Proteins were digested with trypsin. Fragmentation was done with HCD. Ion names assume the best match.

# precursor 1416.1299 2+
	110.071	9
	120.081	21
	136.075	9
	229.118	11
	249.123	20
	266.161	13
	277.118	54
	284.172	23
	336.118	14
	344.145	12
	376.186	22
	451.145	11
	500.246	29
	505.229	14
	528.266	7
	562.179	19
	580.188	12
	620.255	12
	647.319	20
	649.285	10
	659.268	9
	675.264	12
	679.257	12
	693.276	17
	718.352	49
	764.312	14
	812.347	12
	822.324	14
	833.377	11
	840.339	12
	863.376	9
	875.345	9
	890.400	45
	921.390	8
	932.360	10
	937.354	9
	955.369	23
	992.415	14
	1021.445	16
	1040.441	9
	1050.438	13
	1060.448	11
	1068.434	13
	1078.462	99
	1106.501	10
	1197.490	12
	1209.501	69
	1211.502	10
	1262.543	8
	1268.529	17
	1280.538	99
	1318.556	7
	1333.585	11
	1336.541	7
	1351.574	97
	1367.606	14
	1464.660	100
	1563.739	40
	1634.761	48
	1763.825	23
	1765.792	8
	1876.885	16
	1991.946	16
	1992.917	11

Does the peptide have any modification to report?
No reportable modification.

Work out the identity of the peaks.
284.17 y2 +HK
500.25 y4 +SE
647.32 y5 +F
718.35 y6 +A
833.38 y7 +D
890.40 y8 +G
1021.45 y9 +M
1078.46 y10 +G
1209.50 y11 +M
1280.54 y12 +A
1351.57 y13 +A
1464.66 y14 +L
1563.74 y15 +V
1634.76 y16 +A
1876.89 y18 +LE
1106.50 y21 2+ +GYD
277.12 b2 +FE
376.19 b3 +V
505.23 b4 +E
620.26 b5 +D
840.34 b7 +GY
955.37 b8 +D
1197.49 b10 +LE
1268.53 b11 +A
1367.61 b12 +V
266.16 y2-H2O
1060.45 y10-H2O
659.27 b6-H2O
822.32 b7-H2O
937.35 b8-H2O
1050.44 b9-H2O
249.12 a2
812.35 a7
229.12 internal EV
336.12 internal DGY
344.15 internal VED
451.15 internal DGYD
110.07 imm. H
120.08 imm. F
136.08 imm. Y

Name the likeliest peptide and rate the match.
FEVEDGYDLEAVLAAMGMGDAFSEHK
Probability correct: 0.99